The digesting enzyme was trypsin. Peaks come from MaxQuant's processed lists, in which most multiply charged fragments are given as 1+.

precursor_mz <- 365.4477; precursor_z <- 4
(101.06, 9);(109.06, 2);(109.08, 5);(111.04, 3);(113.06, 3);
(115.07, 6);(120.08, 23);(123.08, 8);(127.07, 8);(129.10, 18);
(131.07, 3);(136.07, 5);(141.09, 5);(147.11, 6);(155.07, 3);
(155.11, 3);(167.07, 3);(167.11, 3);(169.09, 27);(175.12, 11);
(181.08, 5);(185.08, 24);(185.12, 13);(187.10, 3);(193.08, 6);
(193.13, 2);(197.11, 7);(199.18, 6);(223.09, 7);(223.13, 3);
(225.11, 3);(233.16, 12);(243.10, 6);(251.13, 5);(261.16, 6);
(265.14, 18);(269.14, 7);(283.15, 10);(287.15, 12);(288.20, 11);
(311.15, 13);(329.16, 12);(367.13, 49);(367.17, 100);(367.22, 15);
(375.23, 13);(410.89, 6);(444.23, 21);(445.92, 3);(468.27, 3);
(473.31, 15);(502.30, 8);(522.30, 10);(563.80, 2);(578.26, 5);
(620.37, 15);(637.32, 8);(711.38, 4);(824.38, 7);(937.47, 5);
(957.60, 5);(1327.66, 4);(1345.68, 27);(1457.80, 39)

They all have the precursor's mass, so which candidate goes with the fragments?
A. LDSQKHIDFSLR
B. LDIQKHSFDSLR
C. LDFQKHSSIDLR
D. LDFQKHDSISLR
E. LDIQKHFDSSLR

Which one? A, LDSQKHIDFSLR.

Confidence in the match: 0.99
Annotation: 120.08 [immonium F], 175.12 [y1], 288.20 [y2], 375.23 [y3], 410.89 [y10+++], 522.30 [y4], 563.80 [y9-NH3++], 637.32 [y5], 937.47 [b8], 1327.66 [y11-H2O], 1345.68 [y11]